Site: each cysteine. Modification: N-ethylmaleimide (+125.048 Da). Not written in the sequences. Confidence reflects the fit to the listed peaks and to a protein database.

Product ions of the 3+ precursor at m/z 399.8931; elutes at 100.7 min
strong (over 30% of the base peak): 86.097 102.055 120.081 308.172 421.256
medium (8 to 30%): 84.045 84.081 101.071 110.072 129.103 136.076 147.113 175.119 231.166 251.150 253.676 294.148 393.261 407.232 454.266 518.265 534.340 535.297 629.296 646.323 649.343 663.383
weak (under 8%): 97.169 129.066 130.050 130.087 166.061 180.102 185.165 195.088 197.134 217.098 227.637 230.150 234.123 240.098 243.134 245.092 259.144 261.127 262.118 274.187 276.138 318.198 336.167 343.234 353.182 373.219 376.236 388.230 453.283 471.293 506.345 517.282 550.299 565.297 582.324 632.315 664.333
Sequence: IHGILEQIM[Oxidation]K (0.99)
PTMs: oxidation on M9; Molecular formula: C53H92N14O15S; Monoisotopic mass: 1196.6587 Da; Precursor mass error: -1.0 ppm; Share of listed intensity explained: 61%; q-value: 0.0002; Protein match: Secretory 24CD, isoform C (Sec24CD, M9PC99); Organism: Drosophila melanogaster; Observed mass: 1196.657 Da
Peak annotations: 147.11 -> y1 | 294.15 -> y2 | 407.23 -> y3 | 664.33 -> y5 | 251.15 -> b2 | 308.17 -> b3 | 421.26 -> b4 | 534.34 -> b5 | 663.38 -> b6 | 129.10 -> y1-H2O | 130.09 -> y1-NH3 | 230.15 -> y2-CH4SO | 276.14 -> y2-H2O | 343.23 -> y3-CH4SO | 471.29 -> y4-CH4SO | 518.27 -> y4-NH3 | 646.32 -> y5-H2O | 517.28 -> b9-H2O++ | 393.26 -> a4 | 506.35 -> a5 | 195.09 -> int(HG) | 243.13 -> int(LE) | 261.13 -> int(IM[Oxidation]) | 84.05 -> imm. E-H2O | 84.08 -> imm. K-NH3 | 86.10 -> imm. L/I | 101.07 -> imm. Q | 102.06 -> imm. E | 110.07 -> imm. H

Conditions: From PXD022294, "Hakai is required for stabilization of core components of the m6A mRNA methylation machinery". The analysed material came from Drosophila melanogaster. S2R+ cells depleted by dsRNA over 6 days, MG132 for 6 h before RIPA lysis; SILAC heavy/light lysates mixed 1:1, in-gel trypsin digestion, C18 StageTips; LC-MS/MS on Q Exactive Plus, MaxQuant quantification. The sample: strain: S2R+; material: cells; genotype: control knockdown (lacZ dsRNA). Digestion was done with trypsin. Fragmentation was carried out by HCD, with Q Exactive Plus as the instrument.